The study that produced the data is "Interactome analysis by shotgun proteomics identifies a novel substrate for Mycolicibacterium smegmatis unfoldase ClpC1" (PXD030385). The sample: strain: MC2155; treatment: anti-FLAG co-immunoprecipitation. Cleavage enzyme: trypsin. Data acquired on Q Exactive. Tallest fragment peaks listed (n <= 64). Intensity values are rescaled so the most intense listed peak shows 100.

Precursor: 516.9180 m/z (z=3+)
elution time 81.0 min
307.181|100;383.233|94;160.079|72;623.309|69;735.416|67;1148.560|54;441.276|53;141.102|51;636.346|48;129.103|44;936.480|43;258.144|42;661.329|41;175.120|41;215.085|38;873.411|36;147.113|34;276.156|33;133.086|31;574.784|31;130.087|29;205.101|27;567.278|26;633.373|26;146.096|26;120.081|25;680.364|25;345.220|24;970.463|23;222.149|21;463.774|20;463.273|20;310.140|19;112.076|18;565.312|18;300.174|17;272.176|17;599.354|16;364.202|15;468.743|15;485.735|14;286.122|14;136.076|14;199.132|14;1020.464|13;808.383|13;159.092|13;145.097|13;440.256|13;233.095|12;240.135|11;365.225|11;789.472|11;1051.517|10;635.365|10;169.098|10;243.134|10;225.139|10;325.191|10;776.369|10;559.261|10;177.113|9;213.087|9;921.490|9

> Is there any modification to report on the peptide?
No, there is none to report.

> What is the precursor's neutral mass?
1547.732 Da, from (m/z − 1.00728) × 3.

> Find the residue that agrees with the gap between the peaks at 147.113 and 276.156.
Observed difference: 129.043. Matching residue: glutamate (E). Residue mass: 129.043.

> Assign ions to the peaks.
* 120.081 = imm F
* 129.103 = y1-H2O
* 130.087 = y1-NH3
* 147.113 = y1
* 205.101 = a2
* 215.085 = b2-H2O
* 233.095 = b2
* 258.144 = y2-H2O
* 276.156 = y2
* 286.122 = b3-H2O
* 310.140 = PPD internal
* 468.743 = y7++
* 574.784 = y9++
* 623.309 = y10++
* 936.480 = y7
* 1148.560 = y9

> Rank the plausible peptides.
MTAPPDLREFDEK [almost certain, 99%]